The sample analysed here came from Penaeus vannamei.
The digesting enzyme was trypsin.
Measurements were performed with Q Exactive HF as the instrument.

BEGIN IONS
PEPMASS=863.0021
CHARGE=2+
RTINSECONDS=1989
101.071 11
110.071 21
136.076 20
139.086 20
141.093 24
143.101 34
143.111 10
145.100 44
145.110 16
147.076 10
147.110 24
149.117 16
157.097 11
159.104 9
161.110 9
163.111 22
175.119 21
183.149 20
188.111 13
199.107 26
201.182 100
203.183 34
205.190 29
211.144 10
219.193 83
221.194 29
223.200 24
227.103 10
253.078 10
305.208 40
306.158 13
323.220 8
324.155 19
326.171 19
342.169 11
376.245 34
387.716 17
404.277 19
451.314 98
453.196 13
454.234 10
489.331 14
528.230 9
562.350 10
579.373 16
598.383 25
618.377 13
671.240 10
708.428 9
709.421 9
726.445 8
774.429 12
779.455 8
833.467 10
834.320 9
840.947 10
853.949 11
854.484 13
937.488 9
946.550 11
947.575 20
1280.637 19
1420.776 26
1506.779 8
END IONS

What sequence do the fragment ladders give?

The 2+ precursor at m/z 863.0021 corresponds to a neutral mass of 1723.990 Da.

Take water plus a proton (19.018) as the start and read the y series from the C-terminus:
y1 451.314: +432.296 = K(+304.21)
y2 579.373: +128.059 = Q
y3 708.428: +129.055 = E
y4 779.455: +71.027 = A
Gap from the last y ion to MH+: 945.54 = unidentified residues

The b ions, taken from the N-terminus, build up from a proton (1.007):
b1 376.245: +375.238 = A with the terminal +304.21
b2 489.331: +113.086 = L/I
b3 618.377: +129.046 = E
b5 833.467: +215.090 = a gap that may be N + T, or Q + S (this step gives no order)
b6 946.550: +113.083 = L/I

So far the sequence reads (+304.21)-ALE{215.090}LAEQK(+304.21), with masses in place of the unread parts. L stands for leucine or isoleucine, which have the same mass.

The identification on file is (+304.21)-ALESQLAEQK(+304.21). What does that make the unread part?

The gap of 215.090 is SQ, calculated 215.091.
Its calculated mass is 1723.993 Da, and the precursor gives 1723.990.

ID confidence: 99%
Peak labels:
imm(Q) 101.071
b1 376.245
y1 451.314
b2 489.331
y2-NH3 562.350
y2 579.373
b3 618.377
y3 708.428
y4 779.455
b5 833.467
precursor-NH3 2+ 854.484
b6 946.550